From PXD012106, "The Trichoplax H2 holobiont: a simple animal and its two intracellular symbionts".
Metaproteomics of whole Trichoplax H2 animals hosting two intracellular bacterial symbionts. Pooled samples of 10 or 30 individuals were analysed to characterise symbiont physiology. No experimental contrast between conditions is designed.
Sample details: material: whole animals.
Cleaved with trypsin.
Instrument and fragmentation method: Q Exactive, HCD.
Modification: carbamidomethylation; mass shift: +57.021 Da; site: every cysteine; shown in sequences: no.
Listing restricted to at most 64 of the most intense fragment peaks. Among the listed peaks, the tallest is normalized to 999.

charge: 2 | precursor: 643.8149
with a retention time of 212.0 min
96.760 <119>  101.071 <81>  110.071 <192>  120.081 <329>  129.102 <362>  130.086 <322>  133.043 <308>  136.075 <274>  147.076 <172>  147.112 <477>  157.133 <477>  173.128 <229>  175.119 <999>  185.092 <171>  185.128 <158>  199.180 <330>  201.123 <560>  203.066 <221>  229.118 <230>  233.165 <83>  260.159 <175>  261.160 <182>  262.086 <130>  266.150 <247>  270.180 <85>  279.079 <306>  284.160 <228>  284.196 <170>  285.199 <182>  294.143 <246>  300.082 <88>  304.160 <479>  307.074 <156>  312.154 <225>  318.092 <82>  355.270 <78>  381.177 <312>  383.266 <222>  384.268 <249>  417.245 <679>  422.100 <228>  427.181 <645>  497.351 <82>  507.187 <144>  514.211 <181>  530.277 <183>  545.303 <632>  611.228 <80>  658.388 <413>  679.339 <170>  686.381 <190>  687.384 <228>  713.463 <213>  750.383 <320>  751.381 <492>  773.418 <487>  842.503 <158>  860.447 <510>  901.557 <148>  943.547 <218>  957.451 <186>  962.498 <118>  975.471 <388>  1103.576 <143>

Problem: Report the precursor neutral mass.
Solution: 1285.615 Da = 2 × (m/z − 1.00728).

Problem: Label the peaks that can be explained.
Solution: 175.119 [y1+]; 417.245 [y3+]; 427.181 [b4+]; 545.303 [y4+]; 860.447 [y7+]; 773.418 [y6+]; 304.160 [y2+]; 658.388 [y5+]; 975.471 [y8+]; 294.143 [b3-H2O+]; 284.160 [a3+]; 312.154 [b3+]; 957.451 [y8-H2O+]; 514.211 [b5+]; 300.082 [DSD-H2O internal]; 318.092 [DSD internal]; 101.071 [imm Q]; 611.228 [b6-H2O+]

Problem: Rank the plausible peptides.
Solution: [Gln->pyro-Glu]-QSIDSDIQLER
Confidence: very strong, 99%
Other contenders: n/a